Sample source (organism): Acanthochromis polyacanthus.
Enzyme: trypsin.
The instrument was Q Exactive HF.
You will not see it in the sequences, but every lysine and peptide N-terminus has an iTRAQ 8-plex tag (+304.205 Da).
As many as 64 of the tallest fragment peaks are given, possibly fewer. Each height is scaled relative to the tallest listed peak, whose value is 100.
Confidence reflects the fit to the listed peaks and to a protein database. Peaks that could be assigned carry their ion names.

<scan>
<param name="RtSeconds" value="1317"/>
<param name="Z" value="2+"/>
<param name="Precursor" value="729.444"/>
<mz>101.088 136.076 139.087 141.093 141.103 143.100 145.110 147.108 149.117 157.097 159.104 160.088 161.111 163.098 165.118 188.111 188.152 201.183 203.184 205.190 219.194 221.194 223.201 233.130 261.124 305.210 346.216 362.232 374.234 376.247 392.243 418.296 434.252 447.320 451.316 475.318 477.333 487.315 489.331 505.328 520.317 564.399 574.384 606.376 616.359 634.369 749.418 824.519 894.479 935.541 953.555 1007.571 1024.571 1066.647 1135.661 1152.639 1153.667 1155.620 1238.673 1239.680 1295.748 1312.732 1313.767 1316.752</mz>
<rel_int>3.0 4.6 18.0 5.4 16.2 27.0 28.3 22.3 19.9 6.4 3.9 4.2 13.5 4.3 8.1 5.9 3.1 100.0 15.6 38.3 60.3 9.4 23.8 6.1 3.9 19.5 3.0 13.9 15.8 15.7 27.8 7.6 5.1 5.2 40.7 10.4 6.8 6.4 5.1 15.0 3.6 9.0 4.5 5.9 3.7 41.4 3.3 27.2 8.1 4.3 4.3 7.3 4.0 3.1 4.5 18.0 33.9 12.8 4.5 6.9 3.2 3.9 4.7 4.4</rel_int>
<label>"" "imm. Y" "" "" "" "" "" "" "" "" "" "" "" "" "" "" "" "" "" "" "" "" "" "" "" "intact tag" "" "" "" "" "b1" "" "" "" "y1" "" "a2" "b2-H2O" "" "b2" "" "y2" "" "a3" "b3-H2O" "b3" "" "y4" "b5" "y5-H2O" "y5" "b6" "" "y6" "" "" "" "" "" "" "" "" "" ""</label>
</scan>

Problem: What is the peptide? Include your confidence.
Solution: SIEPYLK - 0.99

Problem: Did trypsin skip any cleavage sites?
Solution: Missed cleavages: none.

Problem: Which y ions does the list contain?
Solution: y1, y2, y4, y5 and y6.

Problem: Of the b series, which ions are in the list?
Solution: b1, b2, b3, b5 and b6.

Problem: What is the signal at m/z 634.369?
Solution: That's b3 at m/z 634.369, in other words the first 3 residues (SIE), charge 1+.